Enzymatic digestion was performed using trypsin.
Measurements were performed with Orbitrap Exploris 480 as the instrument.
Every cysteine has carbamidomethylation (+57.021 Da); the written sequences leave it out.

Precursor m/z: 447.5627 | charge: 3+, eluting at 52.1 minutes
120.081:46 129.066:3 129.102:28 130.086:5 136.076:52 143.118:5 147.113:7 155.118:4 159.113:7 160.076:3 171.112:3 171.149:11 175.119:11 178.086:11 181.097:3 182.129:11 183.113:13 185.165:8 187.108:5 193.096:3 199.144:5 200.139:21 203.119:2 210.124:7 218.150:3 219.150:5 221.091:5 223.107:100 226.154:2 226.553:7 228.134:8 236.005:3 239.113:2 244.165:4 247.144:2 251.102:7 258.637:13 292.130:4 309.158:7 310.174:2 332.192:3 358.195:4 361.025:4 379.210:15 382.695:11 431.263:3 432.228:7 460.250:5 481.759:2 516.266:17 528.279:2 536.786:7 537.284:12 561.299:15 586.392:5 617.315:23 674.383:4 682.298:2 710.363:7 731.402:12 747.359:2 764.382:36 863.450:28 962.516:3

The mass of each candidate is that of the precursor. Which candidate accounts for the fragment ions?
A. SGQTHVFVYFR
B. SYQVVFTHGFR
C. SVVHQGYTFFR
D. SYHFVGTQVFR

B fits best. Matched b and y ions stand at 1 for A, 13 for B, 2 for C and 2 for D.

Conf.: 99%
Annotated peaks:
223.107,a2
136.076,Imm-Y
120.081,Imm-F
764.382,y6
863.450,y7
617.315,y5
200.139,internal-QV-CO
516.266,y4
379.210,y3
258.637,y4²⁺
537.284,y9-NH3²⁺
382.695,y6²⁺
171.149,internal-VV-CO
175.119,y1
228.134,internal-QV
432.228,y7²⁺
536.786,y9-H2O²⁺
251.102,b2
309.158,y5²⁺
199.144,internal-VV
219.150,internal-VF-CO
292.130,internal-YQ
962.516,y8
247.144,internal-VF
239.113,internal-TH
481.759,y8²⁺
747.359,y6-NH3